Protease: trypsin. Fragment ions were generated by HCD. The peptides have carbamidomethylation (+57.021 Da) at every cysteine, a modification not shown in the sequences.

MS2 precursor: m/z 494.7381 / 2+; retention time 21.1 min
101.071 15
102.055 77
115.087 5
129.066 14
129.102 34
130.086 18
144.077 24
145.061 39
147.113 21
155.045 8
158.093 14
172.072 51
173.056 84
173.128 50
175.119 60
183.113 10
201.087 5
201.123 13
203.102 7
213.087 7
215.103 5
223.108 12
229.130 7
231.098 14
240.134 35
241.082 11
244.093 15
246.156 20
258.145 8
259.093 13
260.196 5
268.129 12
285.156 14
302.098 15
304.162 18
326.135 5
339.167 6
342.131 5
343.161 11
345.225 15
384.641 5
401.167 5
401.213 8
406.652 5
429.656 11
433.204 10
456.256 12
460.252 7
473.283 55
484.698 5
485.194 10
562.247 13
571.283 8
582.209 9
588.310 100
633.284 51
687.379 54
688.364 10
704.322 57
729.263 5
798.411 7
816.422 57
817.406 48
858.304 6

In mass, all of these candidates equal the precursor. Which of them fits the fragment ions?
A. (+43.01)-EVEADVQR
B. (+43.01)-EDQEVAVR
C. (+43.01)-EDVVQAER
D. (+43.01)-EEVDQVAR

Option D. For the b and y ions, the match counts are 5 for A, 4 for B, 4 for C and 10 for D.

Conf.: very high, 99%
Fragment assignments:
ion	m/z
y1	175.119
y2	246.156
y3	345.225
y4	473.283
y5	588.310
y6	687.379
y7	816.422
b1	173.056
b2	302.098
b3	401.167
y1-17	158.093
y2-17	229.130
y4-17	456.256
y5-17	571.283
y7-18	798.411
a1	145.061
int(VD)	215.103
int(DQ)	244.093
int(VDQ)	343.161
imm. Q	101.071
imm. E	102.055